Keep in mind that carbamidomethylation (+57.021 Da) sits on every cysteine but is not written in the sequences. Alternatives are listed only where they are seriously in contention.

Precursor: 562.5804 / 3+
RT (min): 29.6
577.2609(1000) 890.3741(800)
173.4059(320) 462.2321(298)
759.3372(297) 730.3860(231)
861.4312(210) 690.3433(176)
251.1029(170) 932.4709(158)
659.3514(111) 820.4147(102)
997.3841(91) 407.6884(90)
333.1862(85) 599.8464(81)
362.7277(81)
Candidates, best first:
* DYDTCVAMAQEQVR - 0.90
Modified residues: only the fixed ones | Calculated monoisotopic mass: 1684.7185 Da | Error: +0.5 ppm | Matched intensity: 20% | Protein match: Methionine synthase (metH, A0A0D8FYZ1) | Position in protein: 359-372 | Species: Ferrimicrobium acidiphilum
Peak assignments: y6 = 730.3860, y7 = 861.4312, a2 = 251.1029, y8 = 932.4709, y5 = 659.3514

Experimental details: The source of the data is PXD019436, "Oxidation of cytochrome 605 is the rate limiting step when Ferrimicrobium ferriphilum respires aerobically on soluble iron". The biological source of the sample is Ferrimicrobium acidiphilum DSM 19497. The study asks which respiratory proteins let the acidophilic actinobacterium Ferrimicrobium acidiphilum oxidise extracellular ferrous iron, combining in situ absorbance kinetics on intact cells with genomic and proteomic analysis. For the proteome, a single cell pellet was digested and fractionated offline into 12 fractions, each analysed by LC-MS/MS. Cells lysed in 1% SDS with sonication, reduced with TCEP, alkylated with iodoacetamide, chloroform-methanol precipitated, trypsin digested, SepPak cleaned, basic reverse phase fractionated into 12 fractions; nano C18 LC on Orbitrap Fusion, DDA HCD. The sample: strain: DSM 19497; material: cells. The digestion used trypsin. Note that the data were acquired on Orbitrap Fusion with HCD fragmentation.